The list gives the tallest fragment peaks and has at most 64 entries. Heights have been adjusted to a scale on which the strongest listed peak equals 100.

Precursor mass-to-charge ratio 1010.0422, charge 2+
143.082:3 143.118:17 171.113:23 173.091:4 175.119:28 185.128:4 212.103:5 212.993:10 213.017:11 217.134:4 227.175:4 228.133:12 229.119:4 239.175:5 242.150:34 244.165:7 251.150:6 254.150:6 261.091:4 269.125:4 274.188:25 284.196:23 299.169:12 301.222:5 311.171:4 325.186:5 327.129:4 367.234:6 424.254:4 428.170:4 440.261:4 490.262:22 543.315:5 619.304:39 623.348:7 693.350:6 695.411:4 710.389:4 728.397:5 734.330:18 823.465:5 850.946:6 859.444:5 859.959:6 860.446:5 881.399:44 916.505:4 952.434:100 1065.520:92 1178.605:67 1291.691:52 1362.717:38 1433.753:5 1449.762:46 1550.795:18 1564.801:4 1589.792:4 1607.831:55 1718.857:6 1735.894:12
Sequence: GILQGTSALLLAFDESEVR - 99%
PTMs: none
Calculated mass: 2018.0684 Da
Error: +0.7 ppm
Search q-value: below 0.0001
Protein's organism: Dreissena polymorpha
Neutral mass: 2018.070 Da
Order taken from the database: G1-I2, S16-E17
What each peak is: [(175.119, "y1"), (274.188, "y2"), (490.262, "y4"), (619.304, "y5"), (734.330, "y6"), (881.399, "y7"), (952.434, "y8"), (1065.520, "y9"), (1178.605, "y10"), (1291.691, "y11"), (1362.717, "y12"), (1449.762, "y13"), (1550.795, "y14"), (1607.831, "y15"), (1735.894, "y16"), (171.113, "b2"), (284.196, "b3"), (728.397, "b8"), (1718.857, "y16-NH3"), (859.444, "y16-H2O^2+"), (710.389, "b8-H2O"), (823.465, "b9-H2O"), (143.118, "a2"), (185.128, "int AL"), (227.175, "int IL"), (229.119, "int EV"), (242.150, "int LQ"), (299.169, "int LQG")]

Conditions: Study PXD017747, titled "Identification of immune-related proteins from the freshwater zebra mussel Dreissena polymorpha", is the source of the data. Sample: Dreissena polymorpha. Digestion: trypsin. The data come from Q Exactive HF.